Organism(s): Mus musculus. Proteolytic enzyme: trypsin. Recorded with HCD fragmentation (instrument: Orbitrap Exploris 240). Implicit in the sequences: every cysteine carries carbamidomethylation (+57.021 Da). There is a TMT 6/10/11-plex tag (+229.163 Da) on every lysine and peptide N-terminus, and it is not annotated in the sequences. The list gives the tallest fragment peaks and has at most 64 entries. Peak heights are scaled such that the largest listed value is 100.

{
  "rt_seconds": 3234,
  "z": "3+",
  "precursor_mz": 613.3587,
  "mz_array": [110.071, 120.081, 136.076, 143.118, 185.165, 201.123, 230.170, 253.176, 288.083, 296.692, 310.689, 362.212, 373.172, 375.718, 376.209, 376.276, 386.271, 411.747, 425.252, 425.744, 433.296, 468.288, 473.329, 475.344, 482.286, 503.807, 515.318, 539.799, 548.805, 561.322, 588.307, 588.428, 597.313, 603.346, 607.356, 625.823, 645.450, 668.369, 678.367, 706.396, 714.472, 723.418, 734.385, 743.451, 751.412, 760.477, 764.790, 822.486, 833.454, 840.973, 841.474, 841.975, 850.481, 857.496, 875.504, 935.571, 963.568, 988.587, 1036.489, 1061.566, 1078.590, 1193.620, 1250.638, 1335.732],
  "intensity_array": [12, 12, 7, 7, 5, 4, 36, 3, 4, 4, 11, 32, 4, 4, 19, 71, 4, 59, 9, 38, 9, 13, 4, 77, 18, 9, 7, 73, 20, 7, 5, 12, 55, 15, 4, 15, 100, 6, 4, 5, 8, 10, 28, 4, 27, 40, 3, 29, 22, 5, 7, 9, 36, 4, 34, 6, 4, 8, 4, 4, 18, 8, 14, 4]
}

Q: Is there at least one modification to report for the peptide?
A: The answer is yes: deamidation on N8.

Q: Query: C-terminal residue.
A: Lysine (K)

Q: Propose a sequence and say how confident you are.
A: RFSMVIDN(+0.98)GIVK
Probability: 99%

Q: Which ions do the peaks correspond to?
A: {"y4": 645.450, "y2": 475.344, "b7++": 539.799, "y1": 376.276, "b8++": 597.313, "y5": 760.477, "b5++": 425.744, "whole tag": 230.170, "b5": 850.481, "y6": 875.504, "a5": 822.486, "b4-NH3": 734.385, "b4": 751.412, "b5-NH3": 833.454, "b4++": 376.209, "b7": 1078.590, "b6++": 482.286, "b3-NH3": 603.346, "b9++": 625.823, "b9": 1250.638, "y3": 588.428, "immonium F": 120.081, "b3++": 310.689, "a4": 723.418, "y7": 988.587, "b8": 1193.620, "a6": 935.571, "b8-H2O++": 588.307, "b7-NH3": 1061.566, "y6-H2O": 857.496, "int. DN(+0.98)G": 288.083, "precursor-H2O+++": 607.356, "b1": 386.271, "y5-NH3": 743.451, "b6": 963.568}

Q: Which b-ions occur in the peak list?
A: b1, b3, b4, b5, b6, b7, b8 and b9.

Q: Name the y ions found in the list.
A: y1, y2, y3, y4, y5, y6 and y7.

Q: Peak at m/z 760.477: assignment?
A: The ion y5 gives the peak at m/z 760.477; it corresponds to the last 5 residues (NGIVK), charge 1+.